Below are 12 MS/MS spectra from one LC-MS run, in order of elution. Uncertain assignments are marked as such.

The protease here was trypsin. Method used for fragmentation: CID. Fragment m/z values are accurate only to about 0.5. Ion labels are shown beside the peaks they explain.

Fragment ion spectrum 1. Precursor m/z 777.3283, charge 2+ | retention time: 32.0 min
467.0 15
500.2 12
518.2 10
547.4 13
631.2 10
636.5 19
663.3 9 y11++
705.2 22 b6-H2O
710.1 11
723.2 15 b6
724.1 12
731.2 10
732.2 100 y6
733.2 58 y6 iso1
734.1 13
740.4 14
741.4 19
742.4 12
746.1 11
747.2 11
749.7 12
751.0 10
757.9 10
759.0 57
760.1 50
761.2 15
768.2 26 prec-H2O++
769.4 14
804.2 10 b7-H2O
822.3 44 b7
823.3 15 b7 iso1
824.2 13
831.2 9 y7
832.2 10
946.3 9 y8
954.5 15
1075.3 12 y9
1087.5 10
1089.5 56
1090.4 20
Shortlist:
1. IDSYEDVPEN[Deamidated]DEK, probability 0.80
Measured neutral mass: 1552.642 Da

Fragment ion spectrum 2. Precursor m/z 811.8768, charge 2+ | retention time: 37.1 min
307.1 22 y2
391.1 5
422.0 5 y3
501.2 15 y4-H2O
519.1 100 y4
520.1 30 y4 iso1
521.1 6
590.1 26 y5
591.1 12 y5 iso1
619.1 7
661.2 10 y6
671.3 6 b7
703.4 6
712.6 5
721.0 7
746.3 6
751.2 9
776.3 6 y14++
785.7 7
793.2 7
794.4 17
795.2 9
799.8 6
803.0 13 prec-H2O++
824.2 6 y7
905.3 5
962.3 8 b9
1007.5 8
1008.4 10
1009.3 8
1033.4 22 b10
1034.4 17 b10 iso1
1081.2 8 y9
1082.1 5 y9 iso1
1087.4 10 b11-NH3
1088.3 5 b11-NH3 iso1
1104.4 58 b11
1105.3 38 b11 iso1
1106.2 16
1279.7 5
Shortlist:
1. AQASALEQYAAPN[Deamidated]C[Carbamidomethyl]K, probability 0.90
Formula: C68H107N19O25S | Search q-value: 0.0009 | Measured neutral mass: 1621.739 Da | Residues whose order the peaks leave open: Q2-L6, C14-K15

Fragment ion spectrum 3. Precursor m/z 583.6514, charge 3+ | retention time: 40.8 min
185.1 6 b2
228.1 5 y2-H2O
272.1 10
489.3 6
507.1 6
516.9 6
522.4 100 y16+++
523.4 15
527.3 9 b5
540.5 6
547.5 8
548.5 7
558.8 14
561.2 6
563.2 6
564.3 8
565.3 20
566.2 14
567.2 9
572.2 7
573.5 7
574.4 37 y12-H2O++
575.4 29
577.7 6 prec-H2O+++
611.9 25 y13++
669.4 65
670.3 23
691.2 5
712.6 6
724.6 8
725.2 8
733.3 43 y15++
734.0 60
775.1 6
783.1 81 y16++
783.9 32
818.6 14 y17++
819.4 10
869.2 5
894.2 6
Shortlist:
1. LAVENGAAGIIVSNHGAR, probability 0.25
2. LAVQN[Deamidated]GAAGIIVSNHGAR, probability 0.20
3. LAVQNGAAGIIVSN[Deamidated]HGAR, probability 0.15
Measured neutral mass: 1747.932 Da

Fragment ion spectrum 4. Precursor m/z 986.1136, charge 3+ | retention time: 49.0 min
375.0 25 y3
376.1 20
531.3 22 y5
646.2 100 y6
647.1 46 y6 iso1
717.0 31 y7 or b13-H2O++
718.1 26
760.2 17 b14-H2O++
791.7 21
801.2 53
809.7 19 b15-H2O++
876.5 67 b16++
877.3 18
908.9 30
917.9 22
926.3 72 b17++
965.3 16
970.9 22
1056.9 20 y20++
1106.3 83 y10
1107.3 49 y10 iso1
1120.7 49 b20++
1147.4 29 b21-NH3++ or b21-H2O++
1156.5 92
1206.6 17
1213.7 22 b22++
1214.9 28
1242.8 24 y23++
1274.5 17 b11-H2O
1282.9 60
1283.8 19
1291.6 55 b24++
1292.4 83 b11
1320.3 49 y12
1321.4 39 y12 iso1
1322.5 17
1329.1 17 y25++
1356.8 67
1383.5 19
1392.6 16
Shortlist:
1. WLATDKEPYSTSASVDVDC[Carbamidomethyl]NAN[Deamidated]GVEAR, probability 0.85
Formula: C124H190N34O48S | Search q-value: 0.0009 | Measured neutral mass: 2955.319 Da | Residues whose order the peaks leave open: W1-L2, A3-T4, D5-E7, P8-T11, S12-V15, D18-N20, G23-V24, E25-R27

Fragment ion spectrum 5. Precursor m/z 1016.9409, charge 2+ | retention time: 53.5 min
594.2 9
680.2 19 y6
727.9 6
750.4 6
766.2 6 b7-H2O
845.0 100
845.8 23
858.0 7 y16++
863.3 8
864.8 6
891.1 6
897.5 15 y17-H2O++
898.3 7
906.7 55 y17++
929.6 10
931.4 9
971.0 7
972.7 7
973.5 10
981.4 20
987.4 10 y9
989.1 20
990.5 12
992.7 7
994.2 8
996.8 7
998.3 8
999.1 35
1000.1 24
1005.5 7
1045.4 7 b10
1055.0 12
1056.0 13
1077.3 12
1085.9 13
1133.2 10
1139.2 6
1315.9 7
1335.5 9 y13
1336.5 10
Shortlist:
1. GYPDTYSGFGSGYSPASYR as its M+1 isotope, probability 0.45
Measured neutral mass: 2031.867 Da (M+1 peak)

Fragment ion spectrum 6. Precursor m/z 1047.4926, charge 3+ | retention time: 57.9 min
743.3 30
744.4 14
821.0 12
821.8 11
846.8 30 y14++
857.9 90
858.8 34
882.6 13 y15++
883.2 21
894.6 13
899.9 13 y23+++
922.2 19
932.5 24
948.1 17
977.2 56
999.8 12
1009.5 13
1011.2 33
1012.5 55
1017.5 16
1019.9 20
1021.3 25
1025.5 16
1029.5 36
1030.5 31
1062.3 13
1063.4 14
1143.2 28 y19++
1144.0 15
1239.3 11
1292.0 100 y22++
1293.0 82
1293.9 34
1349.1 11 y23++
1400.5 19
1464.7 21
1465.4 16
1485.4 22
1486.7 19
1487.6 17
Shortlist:
1. VIETDPAEYC[Carbamidomethyl]VVAPDTEIYC[Carbamidomethyl]EGEPVKR as its M+1 isotope, probability 0.60
Measured neutral mass: 3139.456 Da (M+1 peak)

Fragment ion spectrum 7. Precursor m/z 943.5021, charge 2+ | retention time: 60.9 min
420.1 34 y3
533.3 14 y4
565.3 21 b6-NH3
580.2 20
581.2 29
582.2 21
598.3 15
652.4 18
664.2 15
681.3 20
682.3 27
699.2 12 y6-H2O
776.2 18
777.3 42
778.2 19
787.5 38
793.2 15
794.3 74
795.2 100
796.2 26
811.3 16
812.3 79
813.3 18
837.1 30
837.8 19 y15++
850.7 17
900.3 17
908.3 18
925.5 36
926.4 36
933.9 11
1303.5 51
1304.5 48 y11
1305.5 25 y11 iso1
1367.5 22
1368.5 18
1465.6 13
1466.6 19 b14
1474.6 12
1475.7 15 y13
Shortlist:
1. VIVVGNPC[Carbamidomethyl]NTN[Deamidated]ALIC[Carbamidomethyl]LK, probability 0.75
Measured neutral mass: 1884.990 Da

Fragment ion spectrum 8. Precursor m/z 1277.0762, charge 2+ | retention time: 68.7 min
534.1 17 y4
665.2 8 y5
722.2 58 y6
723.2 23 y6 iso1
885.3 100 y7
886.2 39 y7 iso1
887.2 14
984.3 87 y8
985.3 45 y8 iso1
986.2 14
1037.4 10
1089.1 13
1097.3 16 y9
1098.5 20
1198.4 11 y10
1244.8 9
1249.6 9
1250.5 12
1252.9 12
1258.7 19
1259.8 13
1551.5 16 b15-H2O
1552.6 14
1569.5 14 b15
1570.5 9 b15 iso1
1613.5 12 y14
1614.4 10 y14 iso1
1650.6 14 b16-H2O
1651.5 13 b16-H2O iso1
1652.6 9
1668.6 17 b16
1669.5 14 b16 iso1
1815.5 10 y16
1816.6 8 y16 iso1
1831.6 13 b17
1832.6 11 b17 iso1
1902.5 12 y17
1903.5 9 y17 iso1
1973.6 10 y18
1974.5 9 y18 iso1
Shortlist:
1. FATFIASSN[Deamidated]GNDETIVYGMAQC[Carbamidomethyl]R, probability 0.85
2. FATFIASSNGN[Deamidated]DETIVYGMAQC[Carbamidomethyl]R, probability 0.10
The site of the modification is ambiguous.
Formula: C109H165N29O38S2 | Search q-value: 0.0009 | Measured neutral mass: 2552.138 Da | Residues whose order the peaks leave open: F1-I5, S8-N9, G10-E13, A20-R23

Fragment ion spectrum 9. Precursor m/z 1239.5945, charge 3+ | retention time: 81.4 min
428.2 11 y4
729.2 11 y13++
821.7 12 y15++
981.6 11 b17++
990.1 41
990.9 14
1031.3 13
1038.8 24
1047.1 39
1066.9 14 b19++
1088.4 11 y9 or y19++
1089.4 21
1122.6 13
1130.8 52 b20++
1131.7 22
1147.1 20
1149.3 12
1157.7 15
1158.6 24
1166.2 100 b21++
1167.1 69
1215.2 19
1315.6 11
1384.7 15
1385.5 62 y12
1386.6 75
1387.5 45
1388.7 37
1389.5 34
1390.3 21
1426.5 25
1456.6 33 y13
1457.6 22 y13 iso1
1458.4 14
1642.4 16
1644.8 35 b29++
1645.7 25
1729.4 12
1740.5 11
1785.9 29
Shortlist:
1. VM[Oxidation]TILDVLSNHSVDEEYLGQAPEASWEEEPAIK as its M+1 isotope, probability 0.40
2. VM[Oxidation]TILDVLSN[Deamidated]HSVDEEYLGQAPEASWEEEPAIK, probability 0.05
Deamidation and a 13C precursor both add about 1 Da.
Measured neutral mass: 3715.762 Da (M+1 peak)

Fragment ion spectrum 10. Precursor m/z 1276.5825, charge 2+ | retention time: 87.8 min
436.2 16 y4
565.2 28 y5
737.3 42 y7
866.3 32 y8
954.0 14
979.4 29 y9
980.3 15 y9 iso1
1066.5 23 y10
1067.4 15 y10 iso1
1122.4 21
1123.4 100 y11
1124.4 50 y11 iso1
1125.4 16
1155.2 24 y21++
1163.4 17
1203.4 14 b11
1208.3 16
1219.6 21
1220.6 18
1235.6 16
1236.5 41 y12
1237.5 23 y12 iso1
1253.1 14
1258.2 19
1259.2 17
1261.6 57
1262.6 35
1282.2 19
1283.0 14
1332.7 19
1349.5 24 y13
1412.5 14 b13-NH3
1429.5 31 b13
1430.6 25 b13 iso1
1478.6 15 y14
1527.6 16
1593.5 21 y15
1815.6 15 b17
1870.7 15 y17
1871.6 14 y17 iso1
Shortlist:
1. SGVFGAYNYDELLGSLEGN[Deamidated]EGFGR, probability 0.95
Formula: C113H162N28O40 | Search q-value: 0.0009 | Measured neutral mass: 2551.150 Da | Residues whose order the peaks leave open: S1-V3, F4-Y7, N8-Y9, G18-N19, G21-R24

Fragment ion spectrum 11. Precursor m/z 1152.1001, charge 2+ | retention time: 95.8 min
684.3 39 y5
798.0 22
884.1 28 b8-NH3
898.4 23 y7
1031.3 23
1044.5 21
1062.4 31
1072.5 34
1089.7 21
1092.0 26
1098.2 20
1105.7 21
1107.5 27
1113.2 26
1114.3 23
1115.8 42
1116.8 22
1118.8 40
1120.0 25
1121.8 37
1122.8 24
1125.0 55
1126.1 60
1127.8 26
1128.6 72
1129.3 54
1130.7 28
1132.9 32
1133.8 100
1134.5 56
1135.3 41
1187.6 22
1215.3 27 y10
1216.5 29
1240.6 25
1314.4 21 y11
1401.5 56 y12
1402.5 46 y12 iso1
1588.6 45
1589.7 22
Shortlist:
1. LFVGNLAWSVTSETLYQAFR as its M+1 isotope, probability 0.70
Measured neutral mass: 2302.186 Da (M+1 peak)

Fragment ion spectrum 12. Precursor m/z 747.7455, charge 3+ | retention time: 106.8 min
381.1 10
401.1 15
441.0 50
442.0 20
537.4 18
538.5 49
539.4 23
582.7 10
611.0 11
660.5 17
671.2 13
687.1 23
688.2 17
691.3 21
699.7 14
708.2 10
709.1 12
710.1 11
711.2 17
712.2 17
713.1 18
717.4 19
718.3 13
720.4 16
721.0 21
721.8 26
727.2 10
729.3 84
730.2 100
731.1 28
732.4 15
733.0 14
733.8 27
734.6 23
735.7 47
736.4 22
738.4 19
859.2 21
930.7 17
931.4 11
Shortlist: unknown
Measured neutral mass: 2240.215 Da